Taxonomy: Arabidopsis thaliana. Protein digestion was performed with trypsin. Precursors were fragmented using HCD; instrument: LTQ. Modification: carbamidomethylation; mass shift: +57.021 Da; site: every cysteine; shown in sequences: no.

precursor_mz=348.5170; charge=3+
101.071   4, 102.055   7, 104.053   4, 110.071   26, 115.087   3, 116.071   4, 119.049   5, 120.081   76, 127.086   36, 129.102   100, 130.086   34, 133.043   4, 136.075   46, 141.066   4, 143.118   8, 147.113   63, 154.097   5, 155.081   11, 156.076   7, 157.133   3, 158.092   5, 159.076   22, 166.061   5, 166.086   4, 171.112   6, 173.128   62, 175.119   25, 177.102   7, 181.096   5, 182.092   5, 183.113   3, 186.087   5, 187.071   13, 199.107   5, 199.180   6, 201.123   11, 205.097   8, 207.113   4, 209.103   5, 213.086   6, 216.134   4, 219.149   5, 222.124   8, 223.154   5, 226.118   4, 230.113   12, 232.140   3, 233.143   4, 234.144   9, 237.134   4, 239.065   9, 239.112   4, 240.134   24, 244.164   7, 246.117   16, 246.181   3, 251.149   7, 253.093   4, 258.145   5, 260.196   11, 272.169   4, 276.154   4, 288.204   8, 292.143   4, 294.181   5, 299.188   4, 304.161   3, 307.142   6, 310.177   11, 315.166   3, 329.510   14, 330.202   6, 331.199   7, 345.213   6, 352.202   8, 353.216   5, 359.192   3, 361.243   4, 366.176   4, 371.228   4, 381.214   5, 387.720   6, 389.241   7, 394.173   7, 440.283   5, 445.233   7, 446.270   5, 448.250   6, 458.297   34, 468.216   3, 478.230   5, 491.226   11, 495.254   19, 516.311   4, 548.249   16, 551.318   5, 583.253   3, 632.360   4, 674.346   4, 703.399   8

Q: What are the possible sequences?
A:
1) GPDAADKLEK (confident)

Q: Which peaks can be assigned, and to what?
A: 147.11 y1, 276.15 y2, 389.24 y3, 632.36 y5, 703.40 y6, 352.20 y6^2, 387.72 y7^2, 445.23 y8^2, 329.51 y9^3, 155.08 b2, 129.10 y1-18, 130.09 y1-17, 258.15 y2-18, 371.23 y3-18, 394.17 b5-18, 127.09 a2, 102.06 immonium E